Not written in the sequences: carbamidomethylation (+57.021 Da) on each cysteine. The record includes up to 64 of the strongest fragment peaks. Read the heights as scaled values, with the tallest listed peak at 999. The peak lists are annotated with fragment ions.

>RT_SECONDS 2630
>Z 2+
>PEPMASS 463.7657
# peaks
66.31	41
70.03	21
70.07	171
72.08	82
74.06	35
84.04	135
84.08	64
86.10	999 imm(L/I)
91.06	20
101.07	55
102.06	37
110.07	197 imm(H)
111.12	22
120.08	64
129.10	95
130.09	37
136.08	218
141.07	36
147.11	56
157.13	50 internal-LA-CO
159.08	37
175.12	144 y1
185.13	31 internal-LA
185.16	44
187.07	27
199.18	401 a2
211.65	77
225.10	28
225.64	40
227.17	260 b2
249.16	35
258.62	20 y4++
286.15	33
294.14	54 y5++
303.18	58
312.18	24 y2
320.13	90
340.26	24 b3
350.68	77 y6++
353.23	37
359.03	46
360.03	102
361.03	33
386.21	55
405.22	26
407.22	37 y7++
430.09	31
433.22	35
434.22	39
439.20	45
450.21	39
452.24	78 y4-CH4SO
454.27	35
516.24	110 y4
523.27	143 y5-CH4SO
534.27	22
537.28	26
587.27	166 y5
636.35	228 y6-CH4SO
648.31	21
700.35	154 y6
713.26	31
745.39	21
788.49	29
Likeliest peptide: LLLAGM(ox)HR [secure, 99%]
Modified residues: oxidation on M6; Theoretical neutral mass: 925.5168 Da; Error: +0.1 ppm; Matched intensity: 58%; Bond coverage: 6 of 7; Protein match: GATOR2 complex protein MIOS (Mios, Q8VE19); Taxon: Mus musculus; Stretches of unproven order: G5-M6

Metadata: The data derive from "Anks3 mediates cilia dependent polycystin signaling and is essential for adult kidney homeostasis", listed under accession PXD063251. The origin of the sample is Mus musculus. Cleavage enzyme: trypsin. Instrument: Q Exactive Plus.